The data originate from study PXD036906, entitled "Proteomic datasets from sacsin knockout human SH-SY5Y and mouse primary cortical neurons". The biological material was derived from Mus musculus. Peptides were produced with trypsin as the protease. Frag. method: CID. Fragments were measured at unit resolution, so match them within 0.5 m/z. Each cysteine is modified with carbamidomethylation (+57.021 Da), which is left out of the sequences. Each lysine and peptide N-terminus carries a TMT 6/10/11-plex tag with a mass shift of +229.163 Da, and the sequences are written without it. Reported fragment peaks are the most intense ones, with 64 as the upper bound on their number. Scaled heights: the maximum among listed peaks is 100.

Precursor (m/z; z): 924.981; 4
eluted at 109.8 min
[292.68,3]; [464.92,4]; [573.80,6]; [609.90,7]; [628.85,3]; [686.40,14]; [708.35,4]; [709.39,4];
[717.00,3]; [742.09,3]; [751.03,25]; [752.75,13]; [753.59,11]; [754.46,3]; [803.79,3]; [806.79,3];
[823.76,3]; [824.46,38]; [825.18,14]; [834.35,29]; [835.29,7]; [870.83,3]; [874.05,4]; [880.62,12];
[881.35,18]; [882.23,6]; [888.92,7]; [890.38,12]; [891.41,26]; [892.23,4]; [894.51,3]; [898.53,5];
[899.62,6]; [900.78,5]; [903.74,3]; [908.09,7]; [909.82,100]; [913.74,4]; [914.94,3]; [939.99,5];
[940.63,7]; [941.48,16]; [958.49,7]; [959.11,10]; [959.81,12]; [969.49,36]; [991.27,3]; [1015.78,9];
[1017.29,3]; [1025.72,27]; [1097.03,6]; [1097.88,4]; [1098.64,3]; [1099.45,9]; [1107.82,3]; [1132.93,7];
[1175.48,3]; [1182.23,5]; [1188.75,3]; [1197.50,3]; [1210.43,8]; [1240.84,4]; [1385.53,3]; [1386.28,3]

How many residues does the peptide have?
Number of residues: 30.

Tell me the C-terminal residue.
The residue is lysine (K).

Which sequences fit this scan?
SSAVMALQEASEAYLVGLFEDTNLCAIHAK (confident, 99%)

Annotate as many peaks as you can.
- y3²⁺, 292.68
- y6²⁺, 464.92
- y9²⁺, 628.85
- y10²⁺, 686.40
- y11²⁺, 751.03
- y12²⁺, 824.46
- b14²⁺, 834.35
- y13²⁺, 881.35
- b15²⁺, 891.41
- y14²⁺, 909.82
- b16²⁺, 940.63
- y15²⁺, 959.11
- b17²⁺, 969.49
- y16²⁺, 1015.78
- b18²⁺, 1025.72
- y17²⁺, 1097.03
- b19²⁺, 1099.45
- y20²⁺, 1240.84

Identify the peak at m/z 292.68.
That's y3²⁺ at m/z 292.68, in other words the last 3 residues (HAK), charge 2+.

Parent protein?
Histone H3.2 (H3c2, P84228), residues 87 to 116 (not unique: other genes encoding it, 2).